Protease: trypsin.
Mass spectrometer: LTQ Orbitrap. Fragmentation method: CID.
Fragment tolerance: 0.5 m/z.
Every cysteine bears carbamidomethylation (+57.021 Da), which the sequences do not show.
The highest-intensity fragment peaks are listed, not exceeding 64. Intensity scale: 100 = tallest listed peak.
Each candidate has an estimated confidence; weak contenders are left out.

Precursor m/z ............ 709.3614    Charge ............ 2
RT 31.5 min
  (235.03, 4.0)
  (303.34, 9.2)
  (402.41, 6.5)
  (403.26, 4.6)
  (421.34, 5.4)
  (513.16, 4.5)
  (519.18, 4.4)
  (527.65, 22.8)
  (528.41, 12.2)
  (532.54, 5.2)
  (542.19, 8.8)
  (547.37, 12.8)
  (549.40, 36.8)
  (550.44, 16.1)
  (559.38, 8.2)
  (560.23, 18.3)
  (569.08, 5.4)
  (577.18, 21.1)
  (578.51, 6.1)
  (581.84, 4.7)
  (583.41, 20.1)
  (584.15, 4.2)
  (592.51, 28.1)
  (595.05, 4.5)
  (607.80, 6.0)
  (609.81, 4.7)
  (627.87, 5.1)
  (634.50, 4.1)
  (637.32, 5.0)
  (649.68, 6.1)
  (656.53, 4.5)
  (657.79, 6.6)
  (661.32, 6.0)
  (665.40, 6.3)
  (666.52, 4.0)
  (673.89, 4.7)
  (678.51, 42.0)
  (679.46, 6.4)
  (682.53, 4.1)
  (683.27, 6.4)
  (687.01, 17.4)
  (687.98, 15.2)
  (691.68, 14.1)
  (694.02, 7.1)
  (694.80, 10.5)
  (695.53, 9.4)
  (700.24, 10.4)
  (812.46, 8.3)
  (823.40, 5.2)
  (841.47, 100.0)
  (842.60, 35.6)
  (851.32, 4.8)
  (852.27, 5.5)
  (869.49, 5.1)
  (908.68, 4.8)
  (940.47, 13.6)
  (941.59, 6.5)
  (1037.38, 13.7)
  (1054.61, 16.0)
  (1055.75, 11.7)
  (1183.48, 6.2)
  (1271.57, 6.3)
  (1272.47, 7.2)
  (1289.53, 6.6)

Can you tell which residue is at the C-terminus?
Lysine, K.

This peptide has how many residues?
11 amino acid residues.

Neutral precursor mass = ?
It is 1416.708 Da, since (m/z − 1.00728) × 2 gives that value.

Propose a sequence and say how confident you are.
SFENVYEFVRK
Estimated confidence: 99%

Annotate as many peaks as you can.
y2 = 303.34 | y3 = 402.41 | y4 = 549.40 | y5 = 678.51 | y6 = 841.47 | y6++ = 421.34 | y7 = 940.47 | y8 = 1054.61 | y9++ = 592.51 | b2 = 235.03 | b5 = 577.18 | b7 = 869.49 | b10 = 1271.57 | y5-NH3 = 661.32 | y6-H2O = 823.40 | y9-H2O++ = 583.41 | b5-H2O = 559.38 | b5-NH3 = 560.23 | b7-H2O = 851.32 | b7-NH3 = 852.27 | precursor-H2O++ = 700.24 | y4 isotope = 550.44 | y5 isotope = 679.46 | y6 isotope = 842.60 | y7 isotope = 941.59 | y8 isotope = 1055.75

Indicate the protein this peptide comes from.
Bloodstream-specific protein 2 (BS2, P12865), residues 442 to 452.

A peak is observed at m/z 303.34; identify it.
The peak at m/z 303.34 is assigned to y2, which represents the last 2 residues (RK), charge 1+.